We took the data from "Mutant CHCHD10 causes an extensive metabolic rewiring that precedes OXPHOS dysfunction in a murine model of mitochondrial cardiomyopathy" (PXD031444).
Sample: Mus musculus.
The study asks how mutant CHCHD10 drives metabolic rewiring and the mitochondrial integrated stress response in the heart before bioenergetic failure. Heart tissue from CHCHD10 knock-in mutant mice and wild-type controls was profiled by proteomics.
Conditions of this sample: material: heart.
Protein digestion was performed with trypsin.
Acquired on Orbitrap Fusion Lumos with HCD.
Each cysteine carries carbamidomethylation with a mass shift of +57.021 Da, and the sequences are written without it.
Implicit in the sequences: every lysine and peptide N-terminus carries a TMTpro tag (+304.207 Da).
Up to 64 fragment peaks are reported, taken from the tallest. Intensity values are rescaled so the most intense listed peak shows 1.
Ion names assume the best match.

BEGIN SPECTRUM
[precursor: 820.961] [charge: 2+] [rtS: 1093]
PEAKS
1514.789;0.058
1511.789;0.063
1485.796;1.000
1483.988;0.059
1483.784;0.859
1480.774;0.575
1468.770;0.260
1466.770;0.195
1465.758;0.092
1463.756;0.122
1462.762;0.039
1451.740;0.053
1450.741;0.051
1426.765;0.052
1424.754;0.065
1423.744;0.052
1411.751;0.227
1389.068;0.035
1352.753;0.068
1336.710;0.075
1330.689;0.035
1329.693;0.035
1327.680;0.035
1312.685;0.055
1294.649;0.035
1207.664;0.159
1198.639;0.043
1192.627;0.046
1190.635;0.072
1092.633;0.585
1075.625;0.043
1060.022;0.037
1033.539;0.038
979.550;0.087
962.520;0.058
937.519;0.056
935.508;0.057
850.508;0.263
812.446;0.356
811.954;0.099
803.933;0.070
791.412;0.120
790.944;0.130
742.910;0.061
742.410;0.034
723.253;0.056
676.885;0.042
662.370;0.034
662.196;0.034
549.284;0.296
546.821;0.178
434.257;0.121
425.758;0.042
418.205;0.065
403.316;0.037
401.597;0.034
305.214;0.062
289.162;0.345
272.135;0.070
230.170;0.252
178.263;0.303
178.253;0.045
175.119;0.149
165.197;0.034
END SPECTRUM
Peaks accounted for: y1 at 175.119; y2 at 289.162; y3 at 418.205; y4 at 850.508; y4(2+) at 425.758; y5 at 979.550; y6 at 1092.633; y6(2+) at 546.821; y7 at 1207.664; b1 at 434.257; b2 at 549.284; b3 at 662.370; b4 at 791.412; b6 at 1352.753; b6(2+) at 676.885; y2-17 at 272.135; y5-17 at 962.520; y7-17 at 1190.635; parent-18(2+) at 811.954; parent-17(2+) at 812.446; cleaved tag at 305.214
Sequence: EDIEKENR (0.99)
Formula: C57[13C]14H119N15[15N]4O24
Calculated mass: 1639.9026 Da
Bonds covered: 7 of 7
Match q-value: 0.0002
From protein: Troponin I, cardiac muscle (Tnni3, P48787)
Neutral mass: 1639.907 Da
Order not fixed by the main ion series: none